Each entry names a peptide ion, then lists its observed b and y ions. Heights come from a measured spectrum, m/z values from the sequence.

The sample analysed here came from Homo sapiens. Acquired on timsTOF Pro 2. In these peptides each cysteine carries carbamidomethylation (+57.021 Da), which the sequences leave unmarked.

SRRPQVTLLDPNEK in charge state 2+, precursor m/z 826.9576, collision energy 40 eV
487.251	45	y4
724.421	23	b6
828.446	100	y7
929.494	34	y8
1166.664	21	b10
1253.674	36	y11
1263.717	60	b11

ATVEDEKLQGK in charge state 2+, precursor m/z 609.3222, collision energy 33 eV
272.160	34	b3
445.277	46	y4
516.230	41	b5
702.414	49	y6
817.441	100	y7
886.452	37	b8
946.484	38	y8
1014.510	31	b9
1045.552	33	y9

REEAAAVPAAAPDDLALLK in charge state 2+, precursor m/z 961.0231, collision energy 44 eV
260.197	100	y2
486.231	91	b4
557.402	93	y5
727.373	53	b7
884.509	87	y8
895.463	57	b9
966.500	33	b10
1037.537	64	b11
1249.617	34	b13
1364.644	31	b14
1548.765	82	b16
1661.849	28	b17